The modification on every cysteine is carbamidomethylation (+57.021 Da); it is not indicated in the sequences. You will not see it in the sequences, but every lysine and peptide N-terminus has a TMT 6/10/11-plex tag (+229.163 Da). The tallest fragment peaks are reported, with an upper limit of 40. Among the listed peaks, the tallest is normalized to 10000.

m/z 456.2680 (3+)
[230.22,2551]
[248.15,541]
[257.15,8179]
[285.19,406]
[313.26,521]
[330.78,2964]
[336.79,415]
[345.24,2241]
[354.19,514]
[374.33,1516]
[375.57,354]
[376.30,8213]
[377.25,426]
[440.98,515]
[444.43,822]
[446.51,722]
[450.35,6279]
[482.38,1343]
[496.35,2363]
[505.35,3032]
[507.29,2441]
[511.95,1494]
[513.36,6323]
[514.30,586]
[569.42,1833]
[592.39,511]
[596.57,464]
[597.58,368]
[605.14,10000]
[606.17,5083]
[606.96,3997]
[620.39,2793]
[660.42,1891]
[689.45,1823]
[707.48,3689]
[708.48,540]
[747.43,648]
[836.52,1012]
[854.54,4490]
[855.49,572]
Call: YNISFHK (confidence 0.99)
Modified residues: only the fixed ones; Elemental formula: C59[13C]8H101N13[15N]2O15; Share of listed intensity explained: 64%; Cleavages seen: 5 of 6; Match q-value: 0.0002; Protein match: Carbohydrate sulfotransferase 11 (CHST11, Q9NPF2); Location: 204-210; Measured neutral mass: 1365.782 Da; Stretches of unproven order: Y1-N2
Peak assignments: y_2^2 257.15, y_3^2 330.78, b_4-H2O^2 345.24, b_4^2 354.19, y_4^2 374.33, y_1 376.30, y_1+i 377.25, parent-H2O^3 450.35, b_6^2 or y_2-NH3 496.35, b_2 507.29, y_2 513.36, y_2+i 514.30, a_3 592.39, b_3 620.39, y_3 660.42, b_4-H2O 689.45, b_4 707.48, b_4+i 708.48, y_4 747.43, b_5-H2O 836.52, b_5 854.54, b_5+i 855.49

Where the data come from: The biological source of the sample is Homo sapiens. Sample conditions: run type: fraction series; strain: Jurkat; material: cells; health: T-cell acute lymphoblastic leukemia cell line; time: 4 hours; tmt channels: vehicle (DMSO) x3, ALV1 1 µM, ALV2 1 µM; fraction: 15. For digestion, trypsin was used. Instrument used: Orbitrap Fusion Lumos. Fragmentation used: CID. Expect fragment mass errors of up to 0.5 m/z.